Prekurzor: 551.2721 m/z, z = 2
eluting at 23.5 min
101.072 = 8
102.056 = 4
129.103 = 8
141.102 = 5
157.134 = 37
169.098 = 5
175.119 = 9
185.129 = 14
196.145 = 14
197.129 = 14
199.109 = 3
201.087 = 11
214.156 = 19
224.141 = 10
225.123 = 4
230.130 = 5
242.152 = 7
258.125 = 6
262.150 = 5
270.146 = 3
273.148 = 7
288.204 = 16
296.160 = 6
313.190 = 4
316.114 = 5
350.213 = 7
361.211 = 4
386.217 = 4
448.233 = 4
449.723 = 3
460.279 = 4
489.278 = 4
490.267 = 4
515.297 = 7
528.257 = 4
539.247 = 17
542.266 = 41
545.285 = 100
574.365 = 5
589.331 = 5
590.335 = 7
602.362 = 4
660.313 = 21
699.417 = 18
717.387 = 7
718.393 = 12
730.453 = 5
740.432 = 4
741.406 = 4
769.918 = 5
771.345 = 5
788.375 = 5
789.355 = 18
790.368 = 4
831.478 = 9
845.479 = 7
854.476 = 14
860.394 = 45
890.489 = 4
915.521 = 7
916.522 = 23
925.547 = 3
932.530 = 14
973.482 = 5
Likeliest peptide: QLAEDPWSR
Assignment confidence: 0.99
Modified residues: none
Chemical formula: C48H72N14O16
Precursor mass error: +4.1 ppm
Explained intensity: 59%
Backbone bonds with an ion: 8 of 8
Order not fixed by the main ion series: none
Annotated peaks: {"101.072": "a(1)", "102.056": "immonium E", "157.134": "int. LA-CO", "175.119": "y(1)", "185.129": "int. LA", "201.087": "int. AE", "214.156": "a(2)", "224.141": "b(2)-H2O", "225.123": "b(2)-NH3", "242.152": "b(2)", "262.150": "y(2)", "273.148": "y(4)^2+", "296.160": "b(3)-NH3", "313.190": "b(3)", "316.114": "int. AED", "448.233": "y(3)", "528.257": "y(4)-NH3", "539.247": "b(5)-H2O", "542.266": "parent-H2O^2+", "545.285": "y(4)", "660.313": "y(5)", "771.345": "y(6)-H2O", "789.355": "y(6)", "860.394": "y(7)", "973.482": "y(8)"}

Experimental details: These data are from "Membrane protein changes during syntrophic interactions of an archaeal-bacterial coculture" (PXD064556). Species in the dataset: Nitratidesulfovibrio vulgaris str. Hildenborough and Methanococcus maripaludis S2. Sample conditions: material: whole cells; medium: CCMA medium, anaerobic, 37 °C; time: stationary phase. Proteolysis was carried out with trypsin. Peptides were fragmented with HCD and the spectra were recorded on Orbitrap Exploris 480.